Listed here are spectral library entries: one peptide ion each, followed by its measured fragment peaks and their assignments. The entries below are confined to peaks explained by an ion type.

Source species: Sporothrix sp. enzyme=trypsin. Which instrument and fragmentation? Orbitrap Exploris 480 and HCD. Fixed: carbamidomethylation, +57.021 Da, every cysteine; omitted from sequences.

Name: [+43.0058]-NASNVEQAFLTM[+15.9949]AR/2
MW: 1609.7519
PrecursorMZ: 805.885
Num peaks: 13
120.08 100 imm F
158.06 49 b1
175.12 68 y1
229.09 87 b2
428.21 33 internal VEQA
494.24 42 y4
529.24 37 b5
607.32 33 y5
754.39 45 y6
825.43 38 y7
953.49 50 y8
1018.53 82 y9-CH4SO
1082.52 63 y9
Match confidence: 0.90

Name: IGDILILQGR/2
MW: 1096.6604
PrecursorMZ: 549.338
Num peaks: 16
143.12 17 a2
171.11 20 b2
175.12 56 y1
199.18 19 internal IL-CO
201.12 37 internal DI-CO
227.18 20 internal IL
229.12 13 internal DI
286.14 86 b3
360.20 20 y3
371.23 30 a4
399.22 29 b4
473.29 66 y4
586.37 92 y5
699.45 100 y6
812.54 19 y7
984.59 62 y9
Match confidence: 0.99